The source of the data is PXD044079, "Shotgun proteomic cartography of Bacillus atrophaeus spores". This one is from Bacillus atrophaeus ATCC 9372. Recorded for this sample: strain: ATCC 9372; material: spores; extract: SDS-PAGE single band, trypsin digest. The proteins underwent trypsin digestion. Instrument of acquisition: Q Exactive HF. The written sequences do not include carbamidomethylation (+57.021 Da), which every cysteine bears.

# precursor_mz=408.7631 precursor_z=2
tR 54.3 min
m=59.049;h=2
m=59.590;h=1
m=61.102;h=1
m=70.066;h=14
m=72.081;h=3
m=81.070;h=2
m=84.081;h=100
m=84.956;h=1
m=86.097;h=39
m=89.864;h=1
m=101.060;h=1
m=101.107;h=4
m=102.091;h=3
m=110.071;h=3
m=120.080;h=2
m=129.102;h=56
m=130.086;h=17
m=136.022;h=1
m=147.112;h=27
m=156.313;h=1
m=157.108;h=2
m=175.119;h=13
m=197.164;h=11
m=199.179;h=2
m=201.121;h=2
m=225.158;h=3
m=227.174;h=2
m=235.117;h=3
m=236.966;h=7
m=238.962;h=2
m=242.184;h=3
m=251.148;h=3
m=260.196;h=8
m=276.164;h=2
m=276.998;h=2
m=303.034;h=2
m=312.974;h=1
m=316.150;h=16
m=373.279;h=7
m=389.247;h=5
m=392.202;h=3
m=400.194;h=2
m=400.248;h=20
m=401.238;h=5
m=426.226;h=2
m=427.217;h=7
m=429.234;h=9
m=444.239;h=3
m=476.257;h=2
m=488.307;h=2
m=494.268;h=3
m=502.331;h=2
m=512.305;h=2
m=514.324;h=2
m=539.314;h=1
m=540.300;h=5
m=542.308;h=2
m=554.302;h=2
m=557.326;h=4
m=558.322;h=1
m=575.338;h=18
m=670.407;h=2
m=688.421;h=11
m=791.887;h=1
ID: KLSDLLK
Probability correct: 0.99
Modifications: none
Molecular formula: C37H69N9O11
Matched intensity: 75%
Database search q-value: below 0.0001
Taxon: Bacillus atrophaeus
Observed mass: 815.512 Da
Ions assigned: imm K-NH3 (84.081); imm L/I (86.097); a1 (101.107); y1-H2O (129.102); y1-NH3 (130.086); y1 (147.112); b2-NH3 (225.158); b2 (242.184); y2 (260.196); internal LSD (316.150); y3 (373.279); parent-NH3(2+) (400.248); b4-H2O (426.226); b4-NH3 (427.217); internal LSDL (429.234); b4 (444.239); y4 (488.307); b5-H2O (539.314); b5-NH3 (540.300); b5 (557.326); y5 (575.338); b6 (670.407); y6 (688.421)